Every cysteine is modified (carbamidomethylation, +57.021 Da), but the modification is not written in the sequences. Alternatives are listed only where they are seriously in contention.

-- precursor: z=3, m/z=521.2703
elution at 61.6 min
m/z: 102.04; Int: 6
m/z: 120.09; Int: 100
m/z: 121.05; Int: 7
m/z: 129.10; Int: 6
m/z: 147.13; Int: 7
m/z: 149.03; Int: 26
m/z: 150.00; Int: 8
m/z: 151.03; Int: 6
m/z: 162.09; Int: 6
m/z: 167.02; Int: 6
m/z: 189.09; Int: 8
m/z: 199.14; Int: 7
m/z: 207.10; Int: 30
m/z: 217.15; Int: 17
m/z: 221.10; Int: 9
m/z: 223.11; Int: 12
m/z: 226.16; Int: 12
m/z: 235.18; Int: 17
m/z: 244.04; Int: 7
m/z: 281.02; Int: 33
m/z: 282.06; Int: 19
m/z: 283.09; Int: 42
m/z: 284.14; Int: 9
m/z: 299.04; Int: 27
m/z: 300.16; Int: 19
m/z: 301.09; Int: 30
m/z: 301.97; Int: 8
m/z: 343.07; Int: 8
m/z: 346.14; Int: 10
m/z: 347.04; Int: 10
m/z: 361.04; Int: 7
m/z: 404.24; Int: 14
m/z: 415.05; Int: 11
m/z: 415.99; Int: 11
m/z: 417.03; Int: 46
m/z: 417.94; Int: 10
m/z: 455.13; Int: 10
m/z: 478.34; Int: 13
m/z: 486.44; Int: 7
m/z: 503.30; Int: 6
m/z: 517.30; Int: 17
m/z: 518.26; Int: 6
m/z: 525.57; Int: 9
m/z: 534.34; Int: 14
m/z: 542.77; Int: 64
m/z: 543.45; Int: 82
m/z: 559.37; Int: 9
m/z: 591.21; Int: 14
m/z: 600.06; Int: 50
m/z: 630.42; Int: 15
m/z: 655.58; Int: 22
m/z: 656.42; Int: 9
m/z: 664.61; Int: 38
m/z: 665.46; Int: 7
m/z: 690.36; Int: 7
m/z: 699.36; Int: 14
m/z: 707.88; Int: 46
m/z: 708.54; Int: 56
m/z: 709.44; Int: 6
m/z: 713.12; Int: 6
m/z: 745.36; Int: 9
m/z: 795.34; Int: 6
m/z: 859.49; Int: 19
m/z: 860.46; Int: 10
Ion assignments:
mz,ion
147.13,y1 +K
404.24,y3 +TR
517.30,y4 +L
630.42,y5 +L
745.36,y6 +D
859.49,y7 +N
542.77,y9(2+) +PQ
600.06,y10(2+) +N
664.61,y11(2+) +E
707.88,y12(2+) +S
235.18,b2 +FS
708.54,b12(2+)
129.10,y1-18
217.15,b2-18
346.14,b3-18
207.10,a2
120.09,immonium F
518.26,y4 M+1
860.46,y7 M+1
Interpretation: FSENPQNDLLTRK
ID confidence: 0.99
PTMs: none
Intensity explained: 45%
Protein: Melanoma-associated antigen B4 (Mageb4, A2A9R3)
Position in protein: 102-114
Measured neutral mass: 1560.789 Da
Residues whose order the peaks leave open: P5-Q6, T11-R12

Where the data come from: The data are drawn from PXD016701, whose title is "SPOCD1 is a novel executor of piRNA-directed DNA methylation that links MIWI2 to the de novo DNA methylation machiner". Source species: Mus musculus. Digestion: trypsin. Acquisition: HCD on Orbitrap Fusion Lumos. Low-resolution MS/MS; allow 0.5 m/z on fragment masses.